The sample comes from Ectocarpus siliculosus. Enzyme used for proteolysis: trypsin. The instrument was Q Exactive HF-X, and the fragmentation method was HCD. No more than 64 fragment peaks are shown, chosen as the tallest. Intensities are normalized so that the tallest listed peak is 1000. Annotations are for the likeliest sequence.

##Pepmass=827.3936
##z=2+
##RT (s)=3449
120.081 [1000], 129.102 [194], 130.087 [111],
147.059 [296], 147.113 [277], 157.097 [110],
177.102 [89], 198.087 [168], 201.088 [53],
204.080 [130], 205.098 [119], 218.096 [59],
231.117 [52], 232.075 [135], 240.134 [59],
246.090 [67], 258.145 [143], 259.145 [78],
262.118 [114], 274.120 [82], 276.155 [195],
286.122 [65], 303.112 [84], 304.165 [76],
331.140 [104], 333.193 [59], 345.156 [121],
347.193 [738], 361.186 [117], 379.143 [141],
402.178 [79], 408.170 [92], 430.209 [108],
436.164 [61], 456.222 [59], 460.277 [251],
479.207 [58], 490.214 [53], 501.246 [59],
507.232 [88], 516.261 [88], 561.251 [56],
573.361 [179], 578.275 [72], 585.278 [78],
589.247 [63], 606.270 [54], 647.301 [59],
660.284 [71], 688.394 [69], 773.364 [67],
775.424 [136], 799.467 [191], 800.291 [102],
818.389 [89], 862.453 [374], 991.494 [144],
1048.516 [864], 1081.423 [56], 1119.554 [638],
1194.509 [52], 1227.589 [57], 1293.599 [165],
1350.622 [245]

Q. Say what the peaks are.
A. 147.113 y(1) | 276.155 y(2) | 347.193 y(3) | 460.277 y(4) | 573.361 y(5) | 688.394 y(6) | 775.424 y(7) | 862.453 y(8) | 991.494 y(9) | 1048.516 y(10) | 1119.554 y(11) | 1293.599 y(12) | 647.301 y(12)++ | 1350.622 y(13) | 157.097 b(2) | 304.165 b(3) | 361.186 b(4) | 606.270 b(6) | 1081.423 b(11) | 1194.509 b(12) | 130.087 y(1)-NH3 | 258.145 y(2)-H2O | 129.102 a(2) | 333.193 a(4) | 578.275 a(6) | 818.389 precursor-H2O++ | 177.102 internal GF-CO | 201.088 internal AE | 204.080 internal GC(+71.04)-CO | 205.098 internal GF | 218.096 internal C(+71.04)A-CO | 232.075 internal GC(+71.04) | 246.090 internal C(+71.04)A | 262.118 internal GFG | 303.112 internal GC(+71.04)A | 379.143 internal FGC(+71.04) | 436.164 internal GFGC(+71.04) | 120.081 imm F

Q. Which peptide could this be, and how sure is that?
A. VGFGC(+71.04)AGESSDLIAEK
ID confidence: good
Alternatives: none close